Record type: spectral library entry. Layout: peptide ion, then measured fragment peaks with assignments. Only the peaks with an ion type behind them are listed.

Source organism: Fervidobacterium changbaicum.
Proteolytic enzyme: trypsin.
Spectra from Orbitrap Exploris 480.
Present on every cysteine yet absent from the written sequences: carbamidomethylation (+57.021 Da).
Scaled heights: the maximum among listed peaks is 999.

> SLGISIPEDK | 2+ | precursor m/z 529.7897
129.102/96 y1-H2O
130.086/30 y1-NH3
143.118/126 int(LG-CO)
147.113/48 y1
171.113/48 int(LG)
173.128/999 a2
183.113/20 b2-H2O
199.106/17 int(PE-CO)
201.123/267 b2
227.102/34 int(PE)
240.135/49 b3-H2O
244.129/25 y2-H2O
258.144/256 b3
262.139/150 y2
342.128/90 int(PED)
343.234/42 a4
353.216/26 b4-H2O
371.231/15 b4
391.186/16 y3
470.223/45 y4-H2O
488.234/732 y4
601.319/49 y5
688.349/167 y6
801.434/34 y7
858.454/305 y8
Certainty: confident